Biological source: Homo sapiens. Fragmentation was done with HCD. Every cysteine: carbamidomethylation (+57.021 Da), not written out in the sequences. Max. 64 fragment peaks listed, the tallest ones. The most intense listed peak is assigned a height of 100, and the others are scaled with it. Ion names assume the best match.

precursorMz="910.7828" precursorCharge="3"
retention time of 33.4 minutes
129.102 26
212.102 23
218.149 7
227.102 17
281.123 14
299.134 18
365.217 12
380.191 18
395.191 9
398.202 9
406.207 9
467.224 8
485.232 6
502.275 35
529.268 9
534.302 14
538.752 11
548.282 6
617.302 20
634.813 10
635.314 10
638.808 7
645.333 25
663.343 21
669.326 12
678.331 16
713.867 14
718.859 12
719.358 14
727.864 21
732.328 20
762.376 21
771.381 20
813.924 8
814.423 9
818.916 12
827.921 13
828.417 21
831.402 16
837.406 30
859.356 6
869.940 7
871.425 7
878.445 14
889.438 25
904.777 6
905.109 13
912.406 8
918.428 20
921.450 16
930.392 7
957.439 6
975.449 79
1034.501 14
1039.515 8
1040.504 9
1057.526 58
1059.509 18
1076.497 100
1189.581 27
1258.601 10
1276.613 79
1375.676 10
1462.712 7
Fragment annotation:
129.10: y1-H2O
212.10: PN internal
218.15: y2
227.10: EP internal
281.12: PNS-H2O internal
299.13: PNS internal
365.22: y3
380.19: PAPN internal
395.19: PEPA internal
398.20: PNSV internal
406.21: b3
467.22: PAPNS internal
485.23: b8-NH3++
502.28: y4
529.27: b9++
534.30: b4
538.75: y10++
617.30: y5
634.81: b11++
635.31: b11++ isotope
638.81: y12++
645.33: b5-H2O
663.34: b5
669.33: b12-H2O++
678.33: b12++
718.86: b13-H2O++
719.36: b13-NH3++
727.86: b13++
732.33: y6
762.38: b14-H2O++
771.38: b14++
818.92: b15-H2O++
827.92: b15++
828.42: b15++ isotope
831.40: y7
837.41: y16++
869.94: b16-NH3++
871.43: b7-H2O
878.45: b16++
889.44: b7
904.78: parent-H2O+++
905.11: parent-NH3+++
918.43: y8
921.45: y18++
957.44: y9-H2O
975.45: y9
1034.50: y20++
1039.52: b9-H2O
1040.50: b9-NH3
1057.53: b9
1076.50: y10
1189.58: y11
1258.60: y12-H2O
1276.61: y12
1375.68: y13
1462.71: y14
Plausible peptides:
  KNYKEPEPAPNSVSITGSVDDHFAK	very high
PTMs: none; Chemical formula: C120H184N32O41; Calculated monoisotopic mass: 2729.3297 Da; Precursor error: -1.1 ppm; Share of listed intensity explained: 93%; Measured neutral mass: 2729.327 Da; Order taken from the database: K1-Y3, P6-E7, P8-A9, P10-N11, A24-K25